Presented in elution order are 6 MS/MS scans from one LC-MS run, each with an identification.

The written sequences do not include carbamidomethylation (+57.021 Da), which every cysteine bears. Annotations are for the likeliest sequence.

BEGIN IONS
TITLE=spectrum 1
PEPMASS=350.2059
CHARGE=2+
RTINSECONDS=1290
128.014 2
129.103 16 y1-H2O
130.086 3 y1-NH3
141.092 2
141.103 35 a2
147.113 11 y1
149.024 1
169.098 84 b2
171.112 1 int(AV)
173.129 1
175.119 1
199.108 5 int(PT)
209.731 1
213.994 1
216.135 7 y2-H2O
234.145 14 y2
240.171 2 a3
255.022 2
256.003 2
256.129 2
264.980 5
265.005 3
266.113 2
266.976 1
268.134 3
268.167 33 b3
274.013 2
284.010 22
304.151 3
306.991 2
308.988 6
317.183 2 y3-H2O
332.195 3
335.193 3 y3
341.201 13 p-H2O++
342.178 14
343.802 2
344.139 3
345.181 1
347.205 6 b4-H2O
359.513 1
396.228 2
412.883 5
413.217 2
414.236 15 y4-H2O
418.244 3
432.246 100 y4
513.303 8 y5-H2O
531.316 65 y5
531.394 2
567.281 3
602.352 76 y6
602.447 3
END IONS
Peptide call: PAVPTSK (almost certain)
Chemical formula: C31H54N8O10

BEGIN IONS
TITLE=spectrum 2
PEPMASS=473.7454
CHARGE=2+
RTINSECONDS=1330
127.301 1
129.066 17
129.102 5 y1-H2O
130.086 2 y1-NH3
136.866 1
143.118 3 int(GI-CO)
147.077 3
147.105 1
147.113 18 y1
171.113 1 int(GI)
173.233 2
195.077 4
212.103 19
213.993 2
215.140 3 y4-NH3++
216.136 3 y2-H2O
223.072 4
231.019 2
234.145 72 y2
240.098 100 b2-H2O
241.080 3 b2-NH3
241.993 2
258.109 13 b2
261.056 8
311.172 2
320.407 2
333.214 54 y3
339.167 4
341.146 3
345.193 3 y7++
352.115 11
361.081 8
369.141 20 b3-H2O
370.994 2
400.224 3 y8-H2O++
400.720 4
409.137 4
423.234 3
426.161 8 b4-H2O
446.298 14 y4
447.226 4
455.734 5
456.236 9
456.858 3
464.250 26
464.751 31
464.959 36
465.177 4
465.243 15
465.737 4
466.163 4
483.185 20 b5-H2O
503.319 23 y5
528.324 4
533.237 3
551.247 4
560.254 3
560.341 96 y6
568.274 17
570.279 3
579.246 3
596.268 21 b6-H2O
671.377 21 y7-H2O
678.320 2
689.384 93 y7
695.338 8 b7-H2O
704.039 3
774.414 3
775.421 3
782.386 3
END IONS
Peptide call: Q(deam)QEGGIVSK (highly likely)
Chemical formula: C39H67N11O16

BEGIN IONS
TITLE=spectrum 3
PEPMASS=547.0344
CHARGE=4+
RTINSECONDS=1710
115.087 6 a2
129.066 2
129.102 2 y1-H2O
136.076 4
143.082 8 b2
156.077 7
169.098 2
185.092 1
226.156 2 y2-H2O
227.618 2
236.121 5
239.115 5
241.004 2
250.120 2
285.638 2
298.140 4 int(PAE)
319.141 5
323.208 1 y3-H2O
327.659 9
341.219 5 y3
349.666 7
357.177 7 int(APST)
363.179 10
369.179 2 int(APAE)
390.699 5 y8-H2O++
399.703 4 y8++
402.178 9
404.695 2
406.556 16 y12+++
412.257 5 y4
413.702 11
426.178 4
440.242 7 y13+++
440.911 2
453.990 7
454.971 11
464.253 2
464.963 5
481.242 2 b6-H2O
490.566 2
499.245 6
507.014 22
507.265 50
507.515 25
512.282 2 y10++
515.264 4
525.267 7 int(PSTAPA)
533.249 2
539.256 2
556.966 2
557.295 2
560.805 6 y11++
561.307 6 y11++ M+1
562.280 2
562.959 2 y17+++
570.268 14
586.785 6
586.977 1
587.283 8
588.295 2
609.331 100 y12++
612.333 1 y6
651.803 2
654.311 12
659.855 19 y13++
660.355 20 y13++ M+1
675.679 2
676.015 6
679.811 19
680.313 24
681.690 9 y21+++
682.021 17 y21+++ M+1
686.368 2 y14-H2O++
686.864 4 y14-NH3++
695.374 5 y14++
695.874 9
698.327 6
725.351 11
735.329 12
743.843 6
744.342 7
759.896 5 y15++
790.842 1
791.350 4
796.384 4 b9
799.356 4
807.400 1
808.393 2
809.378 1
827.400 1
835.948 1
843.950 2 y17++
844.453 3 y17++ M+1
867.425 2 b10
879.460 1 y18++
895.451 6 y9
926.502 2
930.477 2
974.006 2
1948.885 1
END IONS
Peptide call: AAPSTAPAEATPPKPGEAEAPPK (almost certain)
Chemical formula: C96H153N25O33

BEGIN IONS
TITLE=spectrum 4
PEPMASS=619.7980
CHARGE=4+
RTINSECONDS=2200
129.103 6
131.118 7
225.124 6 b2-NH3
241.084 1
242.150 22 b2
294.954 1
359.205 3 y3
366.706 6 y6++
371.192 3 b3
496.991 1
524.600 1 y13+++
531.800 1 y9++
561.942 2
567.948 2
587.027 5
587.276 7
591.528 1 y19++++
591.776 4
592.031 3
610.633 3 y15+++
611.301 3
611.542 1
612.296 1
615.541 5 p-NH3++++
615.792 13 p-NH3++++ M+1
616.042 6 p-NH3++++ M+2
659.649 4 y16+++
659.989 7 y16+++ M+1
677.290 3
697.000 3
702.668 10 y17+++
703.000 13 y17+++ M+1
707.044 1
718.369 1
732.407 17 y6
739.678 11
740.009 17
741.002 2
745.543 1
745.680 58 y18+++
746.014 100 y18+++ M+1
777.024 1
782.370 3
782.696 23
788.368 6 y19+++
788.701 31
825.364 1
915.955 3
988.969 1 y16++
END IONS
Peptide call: IQEEFEEHEENTTKPYLPSR (highly likely)
Chemical formula: C108H162N28O39

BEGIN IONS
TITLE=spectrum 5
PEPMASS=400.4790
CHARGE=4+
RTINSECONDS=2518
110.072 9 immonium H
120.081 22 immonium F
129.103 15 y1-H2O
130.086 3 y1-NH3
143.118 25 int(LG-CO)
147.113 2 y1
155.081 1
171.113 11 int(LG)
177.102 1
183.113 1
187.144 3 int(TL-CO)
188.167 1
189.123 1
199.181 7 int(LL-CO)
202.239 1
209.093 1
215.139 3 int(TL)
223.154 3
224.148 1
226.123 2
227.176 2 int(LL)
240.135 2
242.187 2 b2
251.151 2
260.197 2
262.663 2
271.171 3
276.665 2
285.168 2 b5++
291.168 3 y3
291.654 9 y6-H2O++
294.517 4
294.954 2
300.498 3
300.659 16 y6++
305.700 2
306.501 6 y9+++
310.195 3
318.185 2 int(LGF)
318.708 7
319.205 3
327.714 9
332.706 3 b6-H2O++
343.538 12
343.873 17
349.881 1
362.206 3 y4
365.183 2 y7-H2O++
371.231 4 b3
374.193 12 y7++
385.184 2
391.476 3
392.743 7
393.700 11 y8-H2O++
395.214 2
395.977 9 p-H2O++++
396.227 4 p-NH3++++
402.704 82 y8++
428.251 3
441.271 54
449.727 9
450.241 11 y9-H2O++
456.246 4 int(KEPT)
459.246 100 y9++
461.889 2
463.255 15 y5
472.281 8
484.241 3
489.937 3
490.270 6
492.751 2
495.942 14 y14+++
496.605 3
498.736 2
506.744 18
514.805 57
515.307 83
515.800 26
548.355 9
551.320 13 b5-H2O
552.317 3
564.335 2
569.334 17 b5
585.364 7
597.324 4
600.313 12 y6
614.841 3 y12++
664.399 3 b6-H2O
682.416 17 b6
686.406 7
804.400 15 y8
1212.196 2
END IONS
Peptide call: IKEPTLLGFHTASGK (almost certain)
Chemical formula: C73H119N19O21

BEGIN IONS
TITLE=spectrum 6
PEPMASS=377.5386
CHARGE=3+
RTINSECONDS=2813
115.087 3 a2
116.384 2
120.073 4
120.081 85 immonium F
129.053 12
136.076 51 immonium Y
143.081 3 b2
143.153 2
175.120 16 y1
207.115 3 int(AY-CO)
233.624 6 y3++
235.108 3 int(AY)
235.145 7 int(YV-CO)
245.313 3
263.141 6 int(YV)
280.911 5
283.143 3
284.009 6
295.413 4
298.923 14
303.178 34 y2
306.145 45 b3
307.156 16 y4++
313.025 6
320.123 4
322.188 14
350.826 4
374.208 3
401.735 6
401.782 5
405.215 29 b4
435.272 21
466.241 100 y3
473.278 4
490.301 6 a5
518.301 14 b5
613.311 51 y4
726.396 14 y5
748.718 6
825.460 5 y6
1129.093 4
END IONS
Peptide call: AAYVLFYQR (almost certain)
Chemical formula: C55H79N13O13

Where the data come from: The sample is from Homo sapiens. enzyme=trypsin. For these spectra the fragmentation method was HCD.